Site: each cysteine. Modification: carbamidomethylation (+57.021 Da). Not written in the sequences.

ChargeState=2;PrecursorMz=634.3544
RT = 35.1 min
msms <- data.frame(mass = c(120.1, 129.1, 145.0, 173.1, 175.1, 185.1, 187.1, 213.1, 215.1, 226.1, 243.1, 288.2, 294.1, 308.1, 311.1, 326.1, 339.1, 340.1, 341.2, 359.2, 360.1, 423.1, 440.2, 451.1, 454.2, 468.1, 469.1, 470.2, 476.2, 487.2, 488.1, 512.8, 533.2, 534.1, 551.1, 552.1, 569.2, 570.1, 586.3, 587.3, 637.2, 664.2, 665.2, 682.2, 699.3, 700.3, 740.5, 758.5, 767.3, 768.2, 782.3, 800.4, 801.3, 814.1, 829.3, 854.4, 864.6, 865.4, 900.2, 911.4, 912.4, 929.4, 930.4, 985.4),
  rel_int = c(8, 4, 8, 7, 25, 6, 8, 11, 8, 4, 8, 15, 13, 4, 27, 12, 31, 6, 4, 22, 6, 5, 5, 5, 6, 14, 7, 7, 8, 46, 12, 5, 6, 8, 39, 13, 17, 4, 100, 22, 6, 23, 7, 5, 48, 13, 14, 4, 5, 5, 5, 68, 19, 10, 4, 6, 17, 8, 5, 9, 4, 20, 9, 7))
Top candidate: (pyro)-QNLETIVQAIR
ID confidence: confident, 99%
Lower-ranked matches: none
Mods: cyclisation to pyroglutamate on the N-terminus | Error: +0.8 ppm | Matched intensity: 70% | Measured neutral mass: 1266.694 Da | Order not fixed by the main ion series: Q1-N2
Identified fragments: {"586.3": "y5", "800.4": "y7", "699.3": "y6", "487.2": "y4", "551.1": "b5-H2O", "339.1": "b3", "311.1": "a3", "175.1": "y1", "664.2": "b6-H2O", "359.2": "y3", "587.3": "y5 iso1", "929.4": "y8", "801.3": "y7 iso1", "569.2": "b5", "288.2": "y2", "468.1": "b4", "294.1": "y5²⁺", "700.3": "y6 iso1", "488.1": "y4 iso1", "930.4": "y8 iso1", "911.4": "y8-H2O", "360.1": "y3 iso1", "451.1": "b4-NH3", "682.2": "b6", "782.3": "y7-H2O", "440.2": "a4", "226.1": "b2", "570.1": "b5 iso1"}

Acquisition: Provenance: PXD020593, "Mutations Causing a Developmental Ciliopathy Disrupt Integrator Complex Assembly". The study's record names Drosophila melanogaster and Homo sapiens. The protease here was trypsin. Instrument | Orbitrap Fusion. Low-resolution MS/MS; allow 0.5 m/z on fragment masses.